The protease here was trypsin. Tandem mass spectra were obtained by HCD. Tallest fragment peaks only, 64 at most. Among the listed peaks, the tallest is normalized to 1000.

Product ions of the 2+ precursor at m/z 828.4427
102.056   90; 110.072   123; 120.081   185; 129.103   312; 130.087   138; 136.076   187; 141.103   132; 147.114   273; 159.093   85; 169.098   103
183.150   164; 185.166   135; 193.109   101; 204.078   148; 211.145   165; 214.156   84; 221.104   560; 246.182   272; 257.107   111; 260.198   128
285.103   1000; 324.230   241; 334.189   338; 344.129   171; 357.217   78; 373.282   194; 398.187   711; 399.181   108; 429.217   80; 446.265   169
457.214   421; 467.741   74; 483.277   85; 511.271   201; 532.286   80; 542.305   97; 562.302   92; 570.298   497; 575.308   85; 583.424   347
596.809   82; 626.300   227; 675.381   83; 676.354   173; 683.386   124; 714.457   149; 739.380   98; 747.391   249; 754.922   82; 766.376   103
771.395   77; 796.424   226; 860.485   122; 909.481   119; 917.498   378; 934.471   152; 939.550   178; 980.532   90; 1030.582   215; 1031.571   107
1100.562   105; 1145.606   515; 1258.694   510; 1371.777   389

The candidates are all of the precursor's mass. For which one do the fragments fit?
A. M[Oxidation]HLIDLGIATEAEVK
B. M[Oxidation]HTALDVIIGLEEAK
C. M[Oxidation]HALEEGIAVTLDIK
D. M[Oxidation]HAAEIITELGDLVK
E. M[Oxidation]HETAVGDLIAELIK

A, i.e. M[Oxidation]HLIDLGIATEAEVK.

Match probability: 99%
Interpreted peaks: 147.114 y1 | 246.182 y2 | 446.265 y4 | 575.308 y5 | 676.354 y6 | 747.391 y7 | 917.498 y9 | 1030.582 y10 | 1145.606 y11 | 1258.694 y12 | 1371.777 y13 | 754.922 y14^2+ | 285.103 b2 | 398.187 b3 | 511.271 b4 | 626.300 b5 | 739.380 b6 | 980.532 b9 | 129.103 y1-18 | 130.087 y1-17 | 357.217 y3-18 | 221.104 b2-64 | 334.189 b3-64 | 562.302 b5-64 | 675.381 b6-64 | 532.286 b10-18^2+ | 596.809 b11-18^2+ | 257.107 a2 | 483.277 a4 | 102.056 imm(E) | 110.072 imm(H)